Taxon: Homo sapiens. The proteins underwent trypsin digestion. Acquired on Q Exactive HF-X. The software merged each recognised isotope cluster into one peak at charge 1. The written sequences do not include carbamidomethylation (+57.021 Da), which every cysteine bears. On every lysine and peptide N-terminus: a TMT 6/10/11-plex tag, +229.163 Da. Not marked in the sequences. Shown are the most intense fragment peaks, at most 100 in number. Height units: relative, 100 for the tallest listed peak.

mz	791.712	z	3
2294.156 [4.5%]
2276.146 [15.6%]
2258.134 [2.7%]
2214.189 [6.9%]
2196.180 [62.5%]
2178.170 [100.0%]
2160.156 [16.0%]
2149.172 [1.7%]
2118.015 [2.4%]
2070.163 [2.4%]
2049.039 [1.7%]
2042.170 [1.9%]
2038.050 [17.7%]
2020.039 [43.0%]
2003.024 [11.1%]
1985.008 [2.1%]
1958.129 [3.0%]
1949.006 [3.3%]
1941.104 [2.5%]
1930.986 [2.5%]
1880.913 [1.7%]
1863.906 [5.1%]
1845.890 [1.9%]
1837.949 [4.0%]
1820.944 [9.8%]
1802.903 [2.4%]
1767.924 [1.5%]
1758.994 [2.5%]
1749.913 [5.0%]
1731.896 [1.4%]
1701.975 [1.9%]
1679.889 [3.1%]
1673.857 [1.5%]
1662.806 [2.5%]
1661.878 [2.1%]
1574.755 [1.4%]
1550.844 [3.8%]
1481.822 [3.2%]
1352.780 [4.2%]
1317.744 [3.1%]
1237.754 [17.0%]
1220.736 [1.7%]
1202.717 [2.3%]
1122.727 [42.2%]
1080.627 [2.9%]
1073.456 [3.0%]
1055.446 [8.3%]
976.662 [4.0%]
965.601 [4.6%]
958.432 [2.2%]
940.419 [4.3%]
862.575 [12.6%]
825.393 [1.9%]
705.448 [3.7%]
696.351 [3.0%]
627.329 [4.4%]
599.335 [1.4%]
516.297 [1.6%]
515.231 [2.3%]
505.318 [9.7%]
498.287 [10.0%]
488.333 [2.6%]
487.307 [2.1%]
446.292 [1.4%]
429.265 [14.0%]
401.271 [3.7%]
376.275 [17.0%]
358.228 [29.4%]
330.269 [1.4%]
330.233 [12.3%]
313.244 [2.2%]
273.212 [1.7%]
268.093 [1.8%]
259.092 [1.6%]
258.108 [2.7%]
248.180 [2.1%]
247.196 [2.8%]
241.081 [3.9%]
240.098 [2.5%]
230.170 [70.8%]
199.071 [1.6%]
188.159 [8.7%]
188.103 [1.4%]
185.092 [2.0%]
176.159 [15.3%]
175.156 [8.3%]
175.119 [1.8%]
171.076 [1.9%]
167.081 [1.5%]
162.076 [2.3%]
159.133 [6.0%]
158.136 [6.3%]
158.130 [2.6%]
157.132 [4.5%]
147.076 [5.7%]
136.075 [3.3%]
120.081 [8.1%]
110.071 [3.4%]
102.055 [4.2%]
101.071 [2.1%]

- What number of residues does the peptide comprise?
  Peptide length = 13 residues.

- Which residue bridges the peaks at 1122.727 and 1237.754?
  Taking the difference yields 115.027, in agreement with aspartate (D), residue mass 115.027.

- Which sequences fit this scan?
  QAS(ph)ES(ph)EDDFIKEK
Reliability: 0.99
Competing matches: none

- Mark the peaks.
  {"230.170": "tag ion", "1122.727": "y5", "358.228": "b1", "376.275": "y1", "1237.754": "y6", "429.265": "b2", "862.575": "y3", "330.233": "a1", "498.287": "b3-H3PO4", "505.318": "y2", "120.081": "Imm-F", "627.329": "b4-H3PO4", "1352.780": "y7", "102.055": "Imm-E", "1550.844": "y9-H3PO4", "401.271": "a2", "1481.822": "y8", "1679.889": "y10-H3PO4", "488.333": "y4++", "487.307": "y2-H2O", "101.071": "Imm-Q", "1220.736": "y6-NH3"}